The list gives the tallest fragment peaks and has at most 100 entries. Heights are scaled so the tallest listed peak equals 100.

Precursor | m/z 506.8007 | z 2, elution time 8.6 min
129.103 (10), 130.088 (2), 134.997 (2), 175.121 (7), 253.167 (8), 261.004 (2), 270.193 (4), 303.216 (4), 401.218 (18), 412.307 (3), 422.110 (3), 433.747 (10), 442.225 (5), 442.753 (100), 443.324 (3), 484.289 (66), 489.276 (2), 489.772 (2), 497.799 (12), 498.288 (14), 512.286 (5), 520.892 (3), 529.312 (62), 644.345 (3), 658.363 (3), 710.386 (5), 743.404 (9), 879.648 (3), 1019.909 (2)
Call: LRVDPERK
Estimated confidence: 0.99
Calculated monoisotopic mass: 1011.5825 Da
Matched intensity: 56%
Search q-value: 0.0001
Protein match: Replicative DNA helicase loader DnaI (SAMN02745219_00958, A0A1M6DKZ2)
Measured neutral mass: 1011.587 Da
Identified fragments:
129.103	y1-H2O
130.088	y1-NH3
253.167	b2-NH3
270.193	b2
303.216	y2
433.747	b7^2+
484.289	b4
497.799	precursor-H2O^2+
498.288	precursor-NH3^2+
512.286	y4-NH3
529.312	y4
710.386	b6
743.404	y6

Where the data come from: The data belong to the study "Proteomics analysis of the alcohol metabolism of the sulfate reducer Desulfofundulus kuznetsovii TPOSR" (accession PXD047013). Biological source: Desulfofundulus sp. TPOSR. Recorded for this sample: strain: TPOSR (DSM 110707); genome: GCF_011393055.1; material: cells; treatment: lactate (20 mM) as electron donor; time: mid-exponential phase. The peptides come from proteins digested with trypsin. The fragmentation method was HCD, and the measurements were made on Orbitrap Exploris 480.